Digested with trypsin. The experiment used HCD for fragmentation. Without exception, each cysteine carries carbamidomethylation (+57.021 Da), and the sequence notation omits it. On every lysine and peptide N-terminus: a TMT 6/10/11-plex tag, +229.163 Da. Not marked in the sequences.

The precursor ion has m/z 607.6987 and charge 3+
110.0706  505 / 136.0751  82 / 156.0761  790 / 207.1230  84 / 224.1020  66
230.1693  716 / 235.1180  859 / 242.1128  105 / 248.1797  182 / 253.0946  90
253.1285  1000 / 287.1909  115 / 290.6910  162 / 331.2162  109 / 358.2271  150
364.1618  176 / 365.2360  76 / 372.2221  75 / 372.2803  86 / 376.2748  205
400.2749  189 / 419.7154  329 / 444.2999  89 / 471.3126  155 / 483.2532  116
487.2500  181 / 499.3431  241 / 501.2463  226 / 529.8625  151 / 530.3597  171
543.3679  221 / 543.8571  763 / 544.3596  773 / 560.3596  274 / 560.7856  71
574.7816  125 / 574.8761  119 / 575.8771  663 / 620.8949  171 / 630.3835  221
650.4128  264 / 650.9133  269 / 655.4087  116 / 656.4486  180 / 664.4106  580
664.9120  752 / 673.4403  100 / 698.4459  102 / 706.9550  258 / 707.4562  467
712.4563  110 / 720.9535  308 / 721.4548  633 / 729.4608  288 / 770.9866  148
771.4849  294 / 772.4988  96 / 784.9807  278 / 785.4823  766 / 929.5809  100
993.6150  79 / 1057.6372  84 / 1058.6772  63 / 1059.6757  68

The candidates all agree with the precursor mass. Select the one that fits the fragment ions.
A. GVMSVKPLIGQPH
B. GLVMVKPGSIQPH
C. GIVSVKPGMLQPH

B - GLVMVKPGSIQPH. The counts of b and y ions that match are 5 for A, 11 for B and 8 for C.

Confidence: almost certain
Peak assignments:
110.07 → imm(H)
156.08 → y1
224.10 → internal-PGS-H2O
230.17 → whole tag
235.12 → y2-H2O
242.11 → internal-PGS
253.13 → y2
287.19 → b1
364.16 → y3-NH3
372.28 → a2
400.27 → b2
483.25 → internal-PGSIQ
499.34 → b3
543.86 → b6++
544.36 → b6++ isotope
620.89 → b8++
630.38 → b4
655.41 → b9-H2O++
664.41 → b9++
664.91 → b9++ isotope
720.95 → b10++
784.98 → b11++